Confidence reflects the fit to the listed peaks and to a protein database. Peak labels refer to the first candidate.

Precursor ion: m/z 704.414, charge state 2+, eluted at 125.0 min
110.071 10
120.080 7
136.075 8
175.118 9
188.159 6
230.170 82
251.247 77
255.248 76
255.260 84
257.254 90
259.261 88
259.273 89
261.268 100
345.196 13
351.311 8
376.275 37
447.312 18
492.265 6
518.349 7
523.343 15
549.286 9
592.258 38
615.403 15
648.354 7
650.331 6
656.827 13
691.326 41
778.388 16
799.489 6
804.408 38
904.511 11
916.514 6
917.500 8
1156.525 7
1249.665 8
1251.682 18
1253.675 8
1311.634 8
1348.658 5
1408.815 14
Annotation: 230.170 whole tag; 376.275 y1; 447.312 y2; 345.196 b1; 549.286 b3; 648.354 b4; 120.080 imm F; 492.265 b2
Suggested sequence: (+229.16)-DFGVLAEAK(+229.16) [0.90]
Mods: a TMT 6/10/11-plex tag on the N-terminus and a TMT 6/10/11-plex tag on K9 | Elemental formula: C59[13C]8H108N12[15N]2O18 | Calculated mass: 1406.8175 Da | Matched intensity: 16% | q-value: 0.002 | Source protein: Apoptosis inhibitor 5 (MGAL_10B004225, A0A8B6BZA9) | Taxon: Mytilus galloprovincialis | Observed mass: 1406.813 Da | Stretches of unproven order: L5-E7

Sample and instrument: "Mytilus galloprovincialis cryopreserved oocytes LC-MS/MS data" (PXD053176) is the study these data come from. Sample organism: Mytilus galloprovincialis. Sample conditions: material: oocytes; multiplexed conditions: seawater control, DMSO 1.5 M, ethylene glycol 1.5 M, each cryoprotectant with flash freezing or monitored slow freezing; fraction: 5. The sample was digested using trypsin. Data were collected on LTQ Orbitrap Elite.